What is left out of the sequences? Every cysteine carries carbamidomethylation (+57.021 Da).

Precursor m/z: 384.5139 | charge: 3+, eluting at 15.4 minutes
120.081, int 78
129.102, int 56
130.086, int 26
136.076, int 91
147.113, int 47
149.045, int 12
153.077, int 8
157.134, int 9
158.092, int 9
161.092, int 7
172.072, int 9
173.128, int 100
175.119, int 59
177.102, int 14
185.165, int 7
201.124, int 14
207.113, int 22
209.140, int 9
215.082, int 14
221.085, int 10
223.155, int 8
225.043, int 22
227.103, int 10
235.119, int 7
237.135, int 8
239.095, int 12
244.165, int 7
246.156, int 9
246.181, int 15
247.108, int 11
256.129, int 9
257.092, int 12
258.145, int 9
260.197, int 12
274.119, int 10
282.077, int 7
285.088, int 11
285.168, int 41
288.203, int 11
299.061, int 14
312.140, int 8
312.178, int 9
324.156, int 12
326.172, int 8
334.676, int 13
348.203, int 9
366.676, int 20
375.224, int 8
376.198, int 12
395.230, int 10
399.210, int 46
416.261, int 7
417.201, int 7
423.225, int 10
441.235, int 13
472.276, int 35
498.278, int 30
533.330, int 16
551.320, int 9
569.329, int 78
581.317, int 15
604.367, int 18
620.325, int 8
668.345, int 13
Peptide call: NGFTSM[Oxidation]VSHR (secure)
Modified residues: oxidation on M6
Molecular formula: C47H74N16O16S
Calculated monoisotopic mass: 1150.5189 Da
Precursor mass error: +0.8 ppm
Share of listed intensity explained: 24%
Bond coverage: 7 of 9
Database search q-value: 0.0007
Order not fixed by the main ion series: N1-G2, S5-M6
Assignments:
120.081,imm F
175.119,y1
399.210,y3
498.278,y4
366.676,y6 2+
581.317,y5-CH4SO
334.676,y6-CH4SO 2+
668.345,y6-CH4SO
158.092,y1-NH3
172.072,b2
312.178,y2
417.201,y7 2+

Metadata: Recorded for this sample: organism: human gut microbiota; material: fecal microbes (stool). Peptides were produced with trypsin as the protease. Tandem mass spectra were obtained on Orbitrap Fusion by means of HCD fragmentation.